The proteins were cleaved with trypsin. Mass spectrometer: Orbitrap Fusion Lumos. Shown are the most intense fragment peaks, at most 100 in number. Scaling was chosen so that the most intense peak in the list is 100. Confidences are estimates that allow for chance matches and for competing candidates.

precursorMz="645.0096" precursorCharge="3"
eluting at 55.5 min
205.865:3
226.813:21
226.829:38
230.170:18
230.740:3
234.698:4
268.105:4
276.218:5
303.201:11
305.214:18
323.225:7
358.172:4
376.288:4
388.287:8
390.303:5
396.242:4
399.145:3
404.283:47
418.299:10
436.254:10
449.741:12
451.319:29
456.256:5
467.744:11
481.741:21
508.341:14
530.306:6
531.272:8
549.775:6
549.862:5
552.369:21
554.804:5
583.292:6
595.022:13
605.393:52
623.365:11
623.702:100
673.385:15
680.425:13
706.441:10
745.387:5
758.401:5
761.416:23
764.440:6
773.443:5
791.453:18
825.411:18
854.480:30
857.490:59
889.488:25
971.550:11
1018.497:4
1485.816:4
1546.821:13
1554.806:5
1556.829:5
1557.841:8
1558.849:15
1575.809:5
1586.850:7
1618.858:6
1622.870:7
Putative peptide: (tmtpro)-MM(ox)LEHYQQTK(tmtpro), probable
Modified residues: a TMTpro tag on the N-terminus, oxidation on M2 and a TMTpro tag on K10
Calculated mass: 1932.0094 Da
Mass error: -1.3 ppm
Matched intensity: 22%
Cleavages seen: 7 of 9
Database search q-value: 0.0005
Order taken from the database: L3-E4, Y6-Q7
Fragment assignments:
305.214 → tag ion
436.254 → b1
451.319 → y1
481.741 → b5++
552.369 → y2
554.804 → y6++
583.292 → b2
680.425 → y3
761.416 → b4-CH4SO
791.453 → y4-NH3
825.411 → b4
971.550 → y5